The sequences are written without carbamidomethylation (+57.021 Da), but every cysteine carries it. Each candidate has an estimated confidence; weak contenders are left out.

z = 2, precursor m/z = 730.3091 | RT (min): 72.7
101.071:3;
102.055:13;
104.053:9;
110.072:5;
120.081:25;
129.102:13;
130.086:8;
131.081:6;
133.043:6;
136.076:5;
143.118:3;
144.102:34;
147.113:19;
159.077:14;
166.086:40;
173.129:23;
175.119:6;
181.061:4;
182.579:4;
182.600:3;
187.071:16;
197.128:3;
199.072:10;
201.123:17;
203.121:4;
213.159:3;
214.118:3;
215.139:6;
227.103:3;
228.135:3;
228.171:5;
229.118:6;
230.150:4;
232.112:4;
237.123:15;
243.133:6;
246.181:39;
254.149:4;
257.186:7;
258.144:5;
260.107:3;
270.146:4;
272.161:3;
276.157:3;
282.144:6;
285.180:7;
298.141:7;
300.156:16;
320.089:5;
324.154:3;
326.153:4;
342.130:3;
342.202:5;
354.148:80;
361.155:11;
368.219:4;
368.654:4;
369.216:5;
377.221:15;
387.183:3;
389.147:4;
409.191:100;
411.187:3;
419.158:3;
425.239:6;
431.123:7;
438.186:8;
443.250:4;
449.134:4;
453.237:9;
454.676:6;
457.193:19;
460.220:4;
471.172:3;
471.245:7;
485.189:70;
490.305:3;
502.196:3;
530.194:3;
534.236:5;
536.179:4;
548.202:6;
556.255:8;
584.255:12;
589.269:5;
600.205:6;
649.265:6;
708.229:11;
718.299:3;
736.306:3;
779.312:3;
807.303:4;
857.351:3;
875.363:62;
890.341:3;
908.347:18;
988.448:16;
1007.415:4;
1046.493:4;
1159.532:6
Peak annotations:
166.09,y1 +F
237.12,y2 +A
324.15,y3 +S
201.12,b2 +TV
361.16,b3 +C
460.22,b4 +V
589.27,b5 +E
736.31,b6 +M(+15.99)
908.35,b8 +GD
1007.42,b9 +V
718.30,b6-18
890.34,b8-18
173.13,a2
102.06,imm. E
104.05,imm. M
120.08,imm. F
133.04,imm. C(cam)
Sequence: TVCVEM(+15.99)GDVESAF 99%
Elemental formula: C60H94N14O24S2; Theoretical neutral mass: 1458.6007 Da; Precursor error: +2.0 ppm; Matched intensity: 19%; Bonds covered: 10 of 12; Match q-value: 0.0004; Residues the ladder does not order: T1-V2, G7-D8

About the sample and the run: Organisms in this study: Homo sapiens and Mus musculus. The sample: material: pancreatic islets. The digestion used trypsin. Precursors were fragmented using HCD; instrument: Q Exactive.